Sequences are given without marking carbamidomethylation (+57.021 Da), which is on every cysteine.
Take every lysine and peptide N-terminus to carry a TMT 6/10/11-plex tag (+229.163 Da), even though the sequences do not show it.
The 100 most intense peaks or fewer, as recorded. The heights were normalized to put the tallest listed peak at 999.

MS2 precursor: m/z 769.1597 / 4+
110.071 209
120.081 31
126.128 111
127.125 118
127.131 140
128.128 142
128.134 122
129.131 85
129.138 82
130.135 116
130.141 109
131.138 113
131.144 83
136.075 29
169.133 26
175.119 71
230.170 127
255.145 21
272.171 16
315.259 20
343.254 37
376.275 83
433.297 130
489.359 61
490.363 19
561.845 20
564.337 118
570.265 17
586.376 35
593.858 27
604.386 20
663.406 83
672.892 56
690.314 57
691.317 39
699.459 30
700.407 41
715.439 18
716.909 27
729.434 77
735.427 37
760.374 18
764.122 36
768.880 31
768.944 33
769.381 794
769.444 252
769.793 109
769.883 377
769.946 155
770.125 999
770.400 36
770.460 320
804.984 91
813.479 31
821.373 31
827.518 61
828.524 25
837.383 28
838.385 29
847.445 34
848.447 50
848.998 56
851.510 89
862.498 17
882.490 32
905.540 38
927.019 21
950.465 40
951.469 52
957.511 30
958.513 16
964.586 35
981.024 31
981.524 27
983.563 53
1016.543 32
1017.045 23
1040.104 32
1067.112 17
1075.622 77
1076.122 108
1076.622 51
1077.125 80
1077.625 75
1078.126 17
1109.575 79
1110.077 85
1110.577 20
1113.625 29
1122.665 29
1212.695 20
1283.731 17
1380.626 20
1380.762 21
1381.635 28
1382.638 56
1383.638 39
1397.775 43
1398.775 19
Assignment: LVSGIQHPGSAGVYETTQHFMDIK, probability 99%
Calculated mass: 3072.6108 Da; Bonds covered: 11 of 23; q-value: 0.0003; Taxon: Mus musculus; Measured neutral mass: 3072.610 Da
Marked peaks:
- imm(H), 110.07
- reporter, 128.13
- reporter, 127.13
- whole tag, 230.17
- reporter, 128.13
- reporter, 127.13
- reporter, 130.14
- reporter, 131.14
- reporter, 126.13
- reporter, 130.14
- reporter, 129.13
- y1, 376.28
- reporter, 131.14
- reporter, 129.14
- y2, 489.36
- b6, 827.52
- b1, 343.25
- y4, 735.43
- b4, 586.38
- b7, 964.59
- y5, 882.49
- imm(F), 120.08
- b5, 699.46
- imm(Y), 136.08
- b13^2+, 716.91
- b6 13C, 828.52
- y3, 604.39
- a1, 315.26
- y2 13C, 490.36

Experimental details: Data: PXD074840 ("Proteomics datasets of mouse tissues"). The material is from Mus musculus. Sample conditions: strain: C57BL/6N; sex: male and female mixed in TMT set. Digest: trypsin. Spectra were recorded on Orbitrap Exploris 240 using HCD fragmentation.